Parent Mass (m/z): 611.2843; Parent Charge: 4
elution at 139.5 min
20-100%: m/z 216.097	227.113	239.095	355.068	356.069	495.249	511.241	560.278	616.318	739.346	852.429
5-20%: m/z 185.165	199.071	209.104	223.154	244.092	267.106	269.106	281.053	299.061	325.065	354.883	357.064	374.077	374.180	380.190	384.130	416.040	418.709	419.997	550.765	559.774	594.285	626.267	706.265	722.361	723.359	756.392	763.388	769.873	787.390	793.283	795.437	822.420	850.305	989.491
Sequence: NEDMHIEGADVIEHIIDHFHA
Estimated probability: 99%
PTMs: none | Theoretical neutral mass: 2441.1070 Da | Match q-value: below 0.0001 | Neutral mass: 2441.108 Da | Order not fixed by the main ion series: N1-E2, D3-E7, G8-A9, D10-V11, H20-A21
Explained peaks:
227.11  y2
374.18  y3
511.24  y4
626.27  y5
739.35  y6
852.43  y7
989.49  y8
495.25  y8++
559.77  y9++
616.32  y10++
723.36  y12++
787.39  y14++
244.09  b2
209.10  y2-H2O
550.77  y9-H2O++
216.10  a2
380.19  internal-HIE
384.13  internal-DMH

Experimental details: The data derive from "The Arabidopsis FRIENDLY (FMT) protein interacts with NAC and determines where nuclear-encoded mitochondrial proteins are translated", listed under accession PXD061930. The specimen is from Arabidopsis thaliana. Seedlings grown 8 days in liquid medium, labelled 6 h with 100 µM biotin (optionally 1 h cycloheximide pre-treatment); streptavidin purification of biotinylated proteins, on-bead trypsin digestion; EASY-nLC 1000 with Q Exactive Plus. Experimental condition: material: seedlings; time: 8 days growth, 6 h biotin labelling; medium: liquid medium; extract: streptavidin-purified biotinylated proteins, on-bead trypsin digest. The digesting enzyme was trypsin. Acquisition instrument: Q Exactive Plus.